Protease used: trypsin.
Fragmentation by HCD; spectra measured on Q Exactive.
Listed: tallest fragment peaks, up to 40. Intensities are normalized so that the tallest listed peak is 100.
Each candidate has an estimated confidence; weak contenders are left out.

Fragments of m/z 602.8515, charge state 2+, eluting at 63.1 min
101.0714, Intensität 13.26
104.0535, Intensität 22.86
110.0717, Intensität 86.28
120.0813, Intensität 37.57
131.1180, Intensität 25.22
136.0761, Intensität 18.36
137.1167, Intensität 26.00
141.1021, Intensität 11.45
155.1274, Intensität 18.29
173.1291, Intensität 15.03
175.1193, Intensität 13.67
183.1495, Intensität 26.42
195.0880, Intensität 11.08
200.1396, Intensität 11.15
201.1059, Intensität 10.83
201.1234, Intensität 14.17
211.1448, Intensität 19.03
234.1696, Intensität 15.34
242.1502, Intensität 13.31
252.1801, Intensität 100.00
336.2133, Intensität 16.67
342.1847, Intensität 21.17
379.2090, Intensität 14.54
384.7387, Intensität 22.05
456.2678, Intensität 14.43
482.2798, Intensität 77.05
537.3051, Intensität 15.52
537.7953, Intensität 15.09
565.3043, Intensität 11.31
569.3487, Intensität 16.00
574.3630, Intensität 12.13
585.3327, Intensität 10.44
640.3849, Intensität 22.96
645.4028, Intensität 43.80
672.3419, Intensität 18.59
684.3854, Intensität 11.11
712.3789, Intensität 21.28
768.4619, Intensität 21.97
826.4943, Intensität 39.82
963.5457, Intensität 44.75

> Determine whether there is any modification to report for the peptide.
Yes. The peptide carries the following: a heavy SILAC label on K11.

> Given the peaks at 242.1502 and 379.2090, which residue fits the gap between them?
The difference is 137.0588, which corresponds to histidine (H), residue mass 137.0589.

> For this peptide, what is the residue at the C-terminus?
K, that is, lysine.

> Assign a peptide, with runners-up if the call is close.
1. LQHGSILGFPK(+8.01): very high, 99%

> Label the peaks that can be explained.
155.13 (y(1)) | 252.18 (y(2)) | 456.27 (y(4)) | 569.35 (y(5)) | 826.49 (y(8)) | 963.55 (y(9)) | 482.28 (y(9) 2+) | 242.15 (b(2)) | 379.21 (b(3)) | 137.12 (y(1)-H2O) | 234.17 (y(2)-H2O) | 537.31 (y(10)-H2O 2+) | 537.80 (y(10)-NH3 2+) | 173.13 (internal-SI-CO) | 195.09 (internal-HG) | 201.12 (internal-SI) | 101.07 (imm Q) | 110.07 (imm H) | 120.08 (imm F)

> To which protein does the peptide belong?
Glutamate dehydrogenase 2, mitochondrial (GLUD2, P49448), residues 353 to 363; number of other genes with the same peptide: 1.

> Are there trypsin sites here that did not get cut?
No.